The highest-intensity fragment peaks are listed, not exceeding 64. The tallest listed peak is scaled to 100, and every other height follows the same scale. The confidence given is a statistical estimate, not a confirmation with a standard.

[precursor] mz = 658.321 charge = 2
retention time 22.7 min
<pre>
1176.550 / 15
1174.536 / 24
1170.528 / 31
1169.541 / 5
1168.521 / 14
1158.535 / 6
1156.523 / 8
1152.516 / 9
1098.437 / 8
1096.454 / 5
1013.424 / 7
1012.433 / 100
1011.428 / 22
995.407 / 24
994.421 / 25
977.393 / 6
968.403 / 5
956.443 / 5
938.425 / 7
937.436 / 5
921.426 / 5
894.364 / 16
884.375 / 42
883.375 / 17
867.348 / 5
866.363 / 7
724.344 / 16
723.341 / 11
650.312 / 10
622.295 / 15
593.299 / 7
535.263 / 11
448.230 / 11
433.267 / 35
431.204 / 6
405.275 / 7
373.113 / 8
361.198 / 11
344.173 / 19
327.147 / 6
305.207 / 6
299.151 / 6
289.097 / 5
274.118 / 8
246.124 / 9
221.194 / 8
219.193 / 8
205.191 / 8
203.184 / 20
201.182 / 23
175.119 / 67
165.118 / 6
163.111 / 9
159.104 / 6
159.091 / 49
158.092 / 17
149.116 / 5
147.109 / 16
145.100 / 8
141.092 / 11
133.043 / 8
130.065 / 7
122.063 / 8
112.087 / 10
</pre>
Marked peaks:
175.119,y1
361.198,y2
448.230,y3
535.263,y4
622.295,y5
723.341,y6
883.375,y7
433.267,b1
593.299,b2
158.092,y1-NH3
344.173,y2-NH3
431.204,y3-NH3
937.436,b6-H2O
938.425,b6-NH3
405.275,a1
112.087,imm R-NH3
133.043,imm C(cam)
159.091,imm W
Peptide call: [iTRAQ8plex]-QC[Carbamidomethyl]TSSSWR
Match confidence: almost certain
Alternatives: none in contention
Cleavages seen: 7 of 7; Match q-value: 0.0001; Neutral mass: 1314.627 Da

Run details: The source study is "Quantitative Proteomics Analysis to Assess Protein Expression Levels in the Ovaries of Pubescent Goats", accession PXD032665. The analysed material came from Capra hircus. Experimental condition: strain: Anhui white goat; material: ovary; itraq mix: prepubertal and pubertal ovaries. The proteins had been digested by trypsin. What were the spectra measured on? Q Exactive HF.